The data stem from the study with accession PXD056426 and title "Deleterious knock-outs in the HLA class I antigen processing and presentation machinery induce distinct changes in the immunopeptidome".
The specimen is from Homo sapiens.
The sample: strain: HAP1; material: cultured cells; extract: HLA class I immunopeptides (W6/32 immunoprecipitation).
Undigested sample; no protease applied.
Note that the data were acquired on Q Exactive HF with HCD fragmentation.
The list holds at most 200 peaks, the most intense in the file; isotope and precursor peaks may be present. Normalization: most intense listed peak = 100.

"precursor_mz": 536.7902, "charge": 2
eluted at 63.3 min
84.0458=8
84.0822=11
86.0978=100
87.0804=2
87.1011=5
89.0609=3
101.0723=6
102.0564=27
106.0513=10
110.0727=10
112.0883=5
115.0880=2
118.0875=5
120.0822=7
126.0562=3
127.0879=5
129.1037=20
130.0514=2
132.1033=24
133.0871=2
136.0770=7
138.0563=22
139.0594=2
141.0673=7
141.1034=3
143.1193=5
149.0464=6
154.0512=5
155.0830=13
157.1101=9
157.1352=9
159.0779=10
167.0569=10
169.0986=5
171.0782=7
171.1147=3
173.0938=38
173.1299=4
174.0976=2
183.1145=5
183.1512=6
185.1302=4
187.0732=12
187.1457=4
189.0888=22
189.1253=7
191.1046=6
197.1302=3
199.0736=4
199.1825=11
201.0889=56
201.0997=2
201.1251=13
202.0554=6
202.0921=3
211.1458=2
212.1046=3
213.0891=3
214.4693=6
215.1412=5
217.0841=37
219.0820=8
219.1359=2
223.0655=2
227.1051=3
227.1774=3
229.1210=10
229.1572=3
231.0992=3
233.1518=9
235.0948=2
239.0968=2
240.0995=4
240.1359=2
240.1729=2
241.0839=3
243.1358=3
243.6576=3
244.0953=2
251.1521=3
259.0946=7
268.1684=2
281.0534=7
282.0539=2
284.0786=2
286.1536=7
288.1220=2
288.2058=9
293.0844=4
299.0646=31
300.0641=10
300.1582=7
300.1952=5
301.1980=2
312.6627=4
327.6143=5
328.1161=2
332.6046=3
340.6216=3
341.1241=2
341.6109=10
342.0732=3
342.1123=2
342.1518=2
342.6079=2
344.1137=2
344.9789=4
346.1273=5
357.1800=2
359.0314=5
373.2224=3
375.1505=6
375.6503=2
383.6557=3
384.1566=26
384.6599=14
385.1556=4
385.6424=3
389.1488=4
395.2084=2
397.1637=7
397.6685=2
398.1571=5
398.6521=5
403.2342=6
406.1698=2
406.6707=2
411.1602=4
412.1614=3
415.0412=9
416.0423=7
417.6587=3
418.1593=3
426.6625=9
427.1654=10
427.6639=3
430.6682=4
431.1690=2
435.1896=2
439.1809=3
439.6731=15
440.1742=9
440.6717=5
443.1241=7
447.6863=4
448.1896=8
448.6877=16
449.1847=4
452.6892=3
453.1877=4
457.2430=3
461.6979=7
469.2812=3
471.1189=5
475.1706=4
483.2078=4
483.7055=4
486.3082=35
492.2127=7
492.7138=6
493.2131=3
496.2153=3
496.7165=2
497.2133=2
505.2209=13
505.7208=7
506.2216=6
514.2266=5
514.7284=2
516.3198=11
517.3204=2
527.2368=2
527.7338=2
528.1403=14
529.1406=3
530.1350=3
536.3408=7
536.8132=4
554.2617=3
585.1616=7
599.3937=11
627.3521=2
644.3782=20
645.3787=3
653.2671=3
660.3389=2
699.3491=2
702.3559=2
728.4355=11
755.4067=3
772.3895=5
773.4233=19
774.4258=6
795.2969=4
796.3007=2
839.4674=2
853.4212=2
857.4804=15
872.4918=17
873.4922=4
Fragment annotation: y1 +L = 132.1033, y2 +R = 288.2058, y3 +D = 403.2342, y4 +L = 516.3198, y5 +Q = 644.3782, y6 +E = 773.4233, y7 +V = 872.4918, b2 +AE = 201.0889, b3 +V = 300.1582, y5-NH3 = 627.3521, y6-H2O = 755.4067, a2 = 173.0938, int. VEQ = 357.1800, imm. E-H2O = 84.0458, imm. L/I = 86.0978, imm. Q = 101.0723, imm. E = 102.0564, imm. R-NH3 = 112.0883, imm. L/I isotope = 87.1011, a2 isotope = 174.0976, y4 isotope = 517.3204, y5 isotope = 645.3787, y6 isotope = 774.4258, y7 isotope = 873.4922
Top candidate: AEVEQLDRL [almost certain]
Elemental formula: C45H77N13O17
Calculated mass: 1071.5560 Da
Bond coverage: 7 of 8
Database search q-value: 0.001
Protein: Lon protease homolog 2, peroxisomal (LONP2, Q86WA8)
Protein positions: 122-130
Measured neutral mass: 1071.566 Da
Order taken from the database: A1-E2